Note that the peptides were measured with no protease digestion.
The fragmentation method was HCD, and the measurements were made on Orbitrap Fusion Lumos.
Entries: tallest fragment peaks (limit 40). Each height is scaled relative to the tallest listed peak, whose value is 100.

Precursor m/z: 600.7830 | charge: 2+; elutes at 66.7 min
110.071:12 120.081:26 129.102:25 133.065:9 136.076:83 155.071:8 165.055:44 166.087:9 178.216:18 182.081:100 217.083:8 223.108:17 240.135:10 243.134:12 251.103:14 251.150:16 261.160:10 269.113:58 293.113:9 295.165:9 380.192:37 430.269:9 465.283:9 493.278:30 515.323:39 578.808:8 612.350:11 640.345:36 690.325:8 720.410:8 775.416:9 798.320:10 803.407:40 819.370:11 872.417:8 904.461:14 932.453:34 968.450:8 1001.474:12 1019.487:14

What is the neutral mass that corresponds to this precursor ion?
Multiplying (m/z − 1.00728) by 2 gives a neutral mass of 1199.551 Da.

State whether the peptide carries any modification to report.
No, nothing to report.

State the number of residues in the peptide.
A total of 9 residues.

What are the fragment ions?
imm(H): 110.071
imm(F): 120.081
imm(Y): 136.076
y1: 182.081
int ES: 217.083
b2: 243.134
y2-H2O: 251.103
int HL: 251.150
int LF: 261.160
y2: 269.113
int YE: 293.113
b3: 380.192
a4: 465.283
b4: 493.278
a5: 612.350
b5: 640.345
a6: 775.416
b6: 803.407
a7: 904.461
b7: 932.453
b8-H2O: 1001.474
b8: 1019.487

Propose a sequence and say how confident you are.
{"LEHLFYESY": "99%"}

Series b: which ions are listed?
b2, b3, b4, b5, b6, b7 and b8.

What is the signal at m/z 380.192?
The peak at m/z 380.192 is assigned to b3, which represents the first 3 residues (LEH), charge 1+.